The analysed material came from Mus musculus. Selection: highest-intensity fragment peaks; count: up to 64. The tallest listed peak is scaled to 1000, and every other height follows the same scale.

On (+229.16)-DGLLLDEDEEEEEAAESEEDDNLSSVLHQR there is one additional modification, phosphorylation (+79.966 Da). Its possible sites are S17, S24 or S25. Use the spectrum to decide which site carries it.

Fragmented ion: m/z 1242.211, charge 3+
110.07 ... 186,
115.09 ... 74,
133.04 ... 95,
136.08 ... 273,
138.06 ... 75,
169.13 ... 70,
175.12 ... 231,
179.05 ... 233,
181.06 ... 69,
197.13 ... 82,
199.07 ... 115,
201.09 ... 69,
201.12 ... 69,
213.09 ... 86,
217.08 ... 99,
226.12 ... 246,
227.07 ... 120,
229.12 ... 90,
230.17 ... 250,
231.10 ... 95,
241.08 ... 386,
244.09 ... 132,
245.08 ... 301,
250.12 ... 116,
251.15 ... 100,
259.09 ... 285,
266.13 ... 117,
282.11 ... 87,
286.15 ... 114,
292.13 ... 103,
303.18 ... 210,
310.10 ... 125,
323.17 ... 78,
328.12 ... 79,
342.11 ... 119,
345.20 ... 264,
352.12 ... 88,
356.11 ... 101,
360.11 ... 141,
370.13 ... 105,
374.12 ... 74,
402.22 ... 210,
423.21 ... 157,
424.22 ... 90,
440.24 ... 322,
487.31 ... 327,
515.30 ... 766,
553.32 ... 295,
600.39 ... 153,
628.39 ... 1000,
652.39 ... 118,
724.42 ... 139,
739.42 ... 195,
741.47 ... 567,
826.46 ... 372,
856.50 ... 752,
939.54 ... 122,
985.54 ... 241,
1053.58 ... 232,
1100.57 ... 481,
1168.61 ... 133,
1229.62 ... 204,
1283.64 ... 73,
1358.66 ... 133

Checked against y7 at 826.46, y9 at 1053.58 and y10 at 1168.61: S17 fits, no fit for S24. What is seen for y6 at 739.42, y7 at 826.46 and y9 at 1053.58 fits S17 and does not fit S25. Answer: S17 ((+229.16)-DGLLLDEDEEEEEAAES(+79.97)EEDDNLSSVLHQR).

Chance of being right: 99%
Identified fragments: [(628.39, "b4"), (515.30, "b3"), (856.50, "b6"), (741.47, "b5"), (1100.57, "b8"), (241.08, "int EE-H2O"), (826.46, "y7"), (487.31, "a3"), (440.24, "y3"), (245.08, "int DE"), (553.32, "y4"), (259.09, "int EE"), (345.20, "b1"), (230.17, "cleaved tag"), (985.54, "b7"), (1053.58, "y9"), (175.12, "y1"), (303.18, "y2"), (402.22, "b2"), (1229.62, "b9"), (739.42, "y6"), (110.07, "imm(H)"), (423.21, "y3-NH3"), (600.39, "a4"), (360.11, "int DED"), (1168.61, "y10"), (1358.66, "b10"), (939.54, "y8"), (227.07, "int DE-H2O"), (652.39, "y5"), (266.13, "int HQ"), (286.15, "y2-NH3"), (356.11, "int EDE-H2O"), (251.15, "int LH"), (217.08, "int DE-CO"), (231.10, "int EE-CO"), (424.22, "y3-NH3 iso1"), (229.12, "int LD"), (374.12, "int EDE"), (1283.64, "y11"), (201.12, "int LS"), (201.09, "int EA")]